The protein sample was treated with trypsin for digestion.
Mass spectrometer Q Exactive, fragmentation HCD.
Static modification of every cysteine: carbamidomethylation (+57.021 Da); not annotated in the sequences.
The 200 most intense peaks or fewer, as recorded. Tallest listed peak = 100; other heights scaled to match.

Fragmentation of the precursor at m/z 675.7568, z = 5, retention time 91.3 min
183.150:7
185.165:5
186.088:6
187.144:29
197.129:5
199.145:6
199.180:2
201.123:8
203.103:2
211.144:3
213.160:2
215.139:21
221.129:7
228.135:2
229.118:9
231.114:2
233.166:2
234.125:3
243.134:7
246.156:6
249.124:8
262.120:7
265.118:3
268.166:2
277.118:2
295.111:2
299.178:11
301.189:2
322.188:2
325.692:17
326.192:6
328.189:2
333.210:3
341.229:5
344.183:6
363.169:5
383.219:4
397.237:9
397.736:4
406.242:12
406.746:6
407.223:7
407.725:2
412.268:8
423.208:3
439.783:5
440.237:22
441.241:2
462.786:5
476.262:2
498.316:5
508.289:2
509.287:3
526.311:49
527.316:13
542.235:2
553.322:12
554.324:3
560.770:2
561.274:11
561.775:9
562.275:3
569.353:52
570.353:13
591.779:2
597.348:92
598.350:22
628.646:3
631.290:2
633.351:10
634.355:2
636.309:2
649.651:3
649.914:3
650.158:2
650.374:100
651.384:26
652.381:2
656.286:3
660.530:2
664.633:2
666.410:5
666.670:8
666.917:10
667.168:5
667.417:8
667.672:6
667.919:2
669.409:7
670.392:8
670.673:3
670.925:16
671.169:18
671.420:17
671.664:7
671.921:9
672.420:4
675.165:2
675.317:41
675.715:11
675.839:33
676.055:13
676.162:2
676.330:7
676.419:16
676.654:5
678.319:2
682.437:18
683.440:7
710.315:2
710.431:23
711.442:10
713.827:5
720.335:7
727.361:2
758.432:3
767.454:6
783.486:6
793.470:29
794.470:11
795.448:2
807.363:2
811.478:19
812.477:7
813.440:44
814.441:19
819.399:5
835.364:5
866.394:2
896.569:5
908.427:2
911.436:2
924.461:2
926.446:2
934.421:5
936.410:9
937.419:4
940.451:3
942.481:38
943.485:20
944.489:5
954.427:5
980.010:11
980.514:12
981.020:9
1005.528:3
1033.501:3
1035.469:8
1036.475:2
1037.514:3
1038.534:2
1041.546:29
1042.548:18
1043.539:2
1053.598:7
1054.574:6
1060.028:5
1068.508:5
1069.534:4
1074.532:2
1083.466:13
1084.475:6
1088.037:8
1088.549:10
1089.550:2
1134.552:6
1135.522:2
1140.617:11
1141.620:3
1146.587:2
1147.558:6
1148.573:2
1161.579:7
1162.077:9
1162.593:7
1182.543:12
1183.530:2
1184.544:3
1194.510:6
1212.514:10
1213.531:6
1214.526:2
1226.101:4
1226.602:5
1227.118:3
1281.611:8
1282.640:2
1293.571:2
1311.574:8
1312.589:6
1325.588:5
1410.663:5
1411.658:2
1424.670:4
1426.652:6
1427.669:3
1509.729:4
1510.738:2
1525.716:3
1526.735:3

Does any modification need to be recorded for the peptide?
Modifications to report: none.

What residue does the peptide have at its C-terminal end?
Arginine (R).

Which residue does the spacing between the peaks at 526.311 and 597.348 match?
The residue mass of alanine (A) is 71.037, which matches the gap of 71.037.

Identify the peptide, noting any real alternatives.
RAIANAITLEFTDGTRFEEVVVEYPIGHAR (0.99)

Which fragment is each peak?
650.374 -> y6+ | 597.348 -> b6+ | 569.353 -> a6+ | 526.311 -> b5+ | 813.440 -> y7+ | 942.481 -> y8+ | 187.144 -> int(IT-CO) | 793.470 -> b8-H2O+ | 1041.546 -> y9+ | 710.431 -> b7+ | 440.237 -> y4+ | 598.350 -> b6+ M+1 | 215.139 -> int(IT) | 943.485 -> y8+ M+1 | 811.478 -> b8+ | 814.441 -> y7+ M+1 | 1042.548 -> y9+ M+1 | 682.437 -> a7+ | 325.692 -> y6++ | 570.353 -> a6+ M+1 | 527.316 -> b5+ M+1 | 553.322 -> y5+ | 406.242 -> b8++ | 980.514 -> y17++ M+1 | 794.470 -> b8-H2O+ M+1 | 980.010 -> y17++ | 299.178 -> b6++ | 1140.617 -> y10+ | 633.351 -> y6-NH3+ | 229.118 -> int(EV) | 397.237 -> b8-H2O++ | 1162.077 -> y20++ M+1 | 981.020 -> y17++ M+2 | 412.268 -> b4+ | 249.124 -> int(FT) | 201.123 -> int(EV-CO) | 1088.037 -> y19++ | 243.134 -> int(LE) | 1161.579 -> y20++ | 183.150 -> int(PI-CO) | 683.440 -> a7+ M+1 | 812.477 -> b8+ M+1 | 1053.598 -> b10+ | 221.129 -> int(FT-CO) | 407.223 -> y7++ | 344.183 -> int(TLE) | 783.486 -> a8+ | 326.192 -> y6++ M+1 | 186.088 -> int(AN) | 406.746 -> b8++ M+1 | 199.145 -> int(VV) | 246.156 -> y2+ | 341.229 -> b3+ | 1060.028 -> b19-NH3++ | 197.129 -> int(IT-H2O) | 944.489 -> y8+ M+2 | 498.316 -> a5+ | 1226.602 -> y21++ M+1 | 462.786 -> b9++ | 383.219 -> y3+ | 1226.101 -> y21++ | 397.736 -> b8-H2O++ M+1 | 211.144 -> int(PI) | 1141.620 -> y10+ M+1 | 554.324 -> y5+ M+1 | 423.208 -> y4-NH3+ | 1037.514 -> y18++ | 509.287 -> b5-NH3+ | 231.114 -> int(FT-H2O) | 407.725 -> y7++ M+1 | 441.241 -> y4+ M+1 | 1282.640 -> y22++ | 924.461 -> y8-H2O+ | 277.118 -> int(EF) | 328.189 -> int(EVV) | 634.355 -> y6-NH3+ M+1 | 268.166 -> int(PIG) | 476.262 -> int(PIGHA)

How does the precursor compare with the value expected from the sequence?
Computed m/z 675.7557, giving +1.7 ppm error.